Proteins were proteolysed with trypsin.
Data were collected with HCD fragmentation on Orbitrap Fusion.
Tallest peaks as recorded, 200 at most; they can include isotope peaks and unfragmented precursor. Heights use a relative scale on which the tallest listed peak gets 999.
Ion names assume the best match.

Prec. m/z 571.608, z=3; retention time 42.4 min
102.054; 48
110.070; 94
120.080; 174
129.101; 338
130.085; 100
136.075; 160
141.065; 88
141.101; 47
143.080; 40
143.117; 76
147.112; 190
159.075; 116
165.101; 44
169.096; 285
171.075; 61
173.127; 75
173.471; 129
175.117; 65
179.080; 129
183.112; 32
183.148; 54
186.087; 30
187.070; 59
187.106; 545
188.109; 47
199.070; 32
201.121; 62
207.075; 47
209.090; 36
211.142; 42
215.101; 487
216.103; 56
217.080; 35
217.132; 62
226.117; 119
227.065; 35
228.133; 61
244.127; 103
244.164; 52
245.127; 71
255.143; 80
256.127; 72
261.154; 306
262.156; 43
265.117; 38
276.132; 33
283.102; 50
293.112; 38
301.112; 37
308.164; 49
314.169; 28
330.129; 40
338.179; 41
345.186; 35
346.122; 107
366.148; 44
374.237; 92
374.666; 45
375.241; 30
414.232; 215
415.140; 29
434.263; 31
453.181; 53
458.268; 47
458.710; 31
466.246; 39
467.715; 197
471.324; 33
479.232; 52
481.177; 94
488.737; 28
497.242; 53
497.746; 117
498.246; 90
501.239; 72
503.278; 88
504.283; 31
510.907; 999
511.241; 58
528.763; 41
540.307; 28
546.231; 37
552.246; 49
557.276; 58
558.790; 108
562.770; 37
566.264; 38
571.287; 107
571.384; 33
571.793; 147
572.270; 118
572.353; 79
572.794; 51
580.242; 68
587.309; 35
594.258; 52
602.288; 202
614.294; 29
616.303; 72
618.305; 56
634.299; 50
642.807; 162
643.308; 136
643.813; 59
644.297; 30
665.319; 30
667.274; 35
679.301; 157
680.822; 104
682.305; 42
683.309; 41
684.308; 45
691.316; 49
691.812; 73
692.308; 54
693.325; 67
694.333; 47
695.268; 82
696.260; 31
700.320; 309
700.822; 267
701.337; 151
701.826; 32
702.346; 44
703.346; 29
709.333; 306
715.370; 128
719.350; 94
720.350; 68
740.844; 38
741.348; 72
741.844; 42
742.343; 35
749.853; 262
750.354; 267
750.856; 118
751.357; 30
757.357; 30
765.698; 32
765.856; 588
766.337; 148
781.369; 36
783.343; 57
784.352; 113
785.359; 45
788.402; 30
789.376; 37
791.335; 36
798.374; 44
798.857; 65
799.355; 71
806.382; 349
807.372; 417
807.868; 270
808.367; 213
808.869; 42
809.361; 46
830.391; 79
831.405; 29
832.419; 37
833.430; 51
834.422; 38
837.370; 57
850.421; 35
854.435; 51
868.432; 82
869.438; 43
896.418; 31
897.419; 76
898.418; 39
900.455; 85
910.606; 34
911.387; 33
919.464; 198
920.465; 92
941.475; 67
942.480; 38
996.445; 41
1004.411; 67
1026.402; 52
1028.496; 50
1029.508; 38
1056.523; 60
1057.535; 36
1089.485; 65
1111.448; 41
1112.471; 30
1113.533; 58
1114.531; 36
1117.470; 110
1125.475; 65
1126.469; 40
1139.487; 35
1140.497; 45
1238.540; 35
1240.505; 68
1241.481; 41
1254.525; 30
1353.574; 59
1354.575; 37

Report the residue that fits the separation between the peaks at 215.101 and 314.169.
The residue mass of valine (V) is 99.068, which matches the gap of 99.068.

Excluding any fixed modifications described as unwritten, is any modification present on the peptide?
No, none.

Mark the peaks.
{"147.112": "y(1)", "261.154": "y(2)", "374.237": "y(3)", "503.278": "y(4)", "618.305": "y(5)", "719.350": "y(6)", "806.382": "y(7)", "919.464": "y(8)", "1056.523": "y(9)", "528.763": "y(9)++", "557.276": "y(10)++", "614.294": "y(11)++", "642.807": "y(12)++", "700.320": "y(13)++", "749.853": "y(14)++", "807.372": "y(15)++", "215.101": "b(2)", "314.169": "b(3)", "129.101": "y(1)-H2O", "130.085": "y(1)-NH3", "244.127": "y(2)-NH3", "701.337": "y(6)-H2O", "634.299": "y(12)-NH3++", "691.316": "y(13)-H2O++", "691.812": "y(13)-NH3++", "740.844": "y(14)-H2O++", "741.348": "y(14)-NH3++", "798.857": "y(15)-NH3++", "187.106": "a(2)", "330.129": "internal DVD", "338.179": "internal HIS", "346.122": "internal TDE", "366.148": "internal GNGH", "102.054": "immonium E", "110.070": "immonium H", "188.109": "a(2) isotope", "216.103": "b(2) isotope", "262.156": "y(2) isotope", "375.241": "y(3) isotope", "504.283": "y(4) isotope", "643.308": "y(12)++ isotope", "643.813": "y(12)++ 2nd isotope", "692.308": "y(13)-NH3++ isotope", "700.822": "y(13)++ isotope", "702.346": "y(6)-H2O isotope", "703.346": "y(6)-H2O 2nd isotope", "720.350": "y(6) isotope", "741.844": "y(14)-NH3++ isotope", "742.343": "y(14)-NH3++ 2nd isotope", "750.354": "y(14)++ isotope", "750.856": "y(14)++ 2nd isotope", "751.357": "y(14)++ 3rd isotope", "799.355": "y(15)-NH3++ isotope", "807.868": "y(15)++ isotope", "808.367": "y(15)++ 2nd isotope", "808.869": "y(15)++ 3rd isotope", "920.465": "y(8) isotope", "1057.535": "y(9) isotope"}

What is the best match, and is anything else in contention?
VDVDGNGHISTDELNK, 99%

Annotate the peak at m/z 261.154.
Peak m/z 261.154 -> y(2): the last 2 residues (NK), charge 1+.

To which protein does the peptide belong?
Plastin-2 (ROHU_026910, A0A498MAX9), residues 22 to 37; the same sequence is also encoded elsewhere (other genes: 1).

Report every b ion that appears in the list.
b2 and b3.